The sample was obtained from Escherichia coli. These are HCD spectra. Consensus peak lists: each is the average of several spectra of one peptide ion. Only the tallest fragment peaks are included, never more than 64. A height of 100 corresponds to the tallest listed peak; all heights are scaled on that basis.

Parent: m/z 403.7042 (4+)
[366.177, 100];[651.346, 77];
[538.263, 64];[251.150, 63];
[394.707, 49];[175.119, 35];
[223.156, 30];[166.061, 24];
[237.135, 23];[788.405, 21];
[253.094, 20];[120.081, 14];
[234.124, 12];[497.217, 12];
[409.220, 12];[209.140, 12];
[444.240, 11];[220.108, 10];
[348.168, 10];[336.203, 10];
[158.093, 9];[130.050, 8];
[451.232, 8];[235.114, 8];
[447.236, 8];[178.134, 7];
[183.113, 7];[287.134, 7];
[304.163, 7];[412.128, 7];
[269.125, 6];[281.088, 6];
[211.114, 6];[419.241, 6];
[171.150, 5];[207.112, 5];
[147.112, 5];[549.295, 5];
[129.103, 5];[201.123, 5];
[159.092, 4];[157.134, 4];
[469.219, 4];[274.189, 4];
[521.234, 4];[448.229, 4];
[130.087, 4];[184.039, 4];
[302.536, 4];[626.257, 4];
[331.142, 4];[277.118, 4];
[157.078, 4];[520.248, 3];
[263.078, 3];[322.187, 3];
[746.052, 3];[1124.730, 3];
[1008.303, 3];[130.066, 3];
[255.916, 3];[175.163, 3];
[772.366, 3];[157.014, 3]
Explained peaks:
175.119: y1+ +R
304.163: y2+ +E
451.232: y3+ +F
538.263: y4+ +S
651.346: y5+ +I
788.405: y6+ +H
394.707: y6++
444.240: y7++ +V
251.150: b2+ +LH
366.177: b3+ +D
497.217: b4+ +M
626.257: b5+ +E
158.093: y1-NH3+
287.134: y2-NH3+
520.248: y4-H2O+
521.234: y4-NH3+
549.295: y9-H2O++
348.168: b3-H2O+
223.156: a2+
469.219: a4+
183.113: IS-H2O internal
201.123: IS internal
209.140: VH-CO internal
237.135: VH internal
253.094: HD internal
277.118: FE internal
336.203: VVH internal
120.081: F immonium
Proposed peptides:
* LHDMEVVHISFER - 0.99
Formula: C71H110N20O21S; Calculated monoisotopic mass: 1610.7875 Da; Intensity explained: 75%; From protein: Regulatory ATPase RavA (ravA, P31473); Residues: 372-384; Taxon: Escherichia coli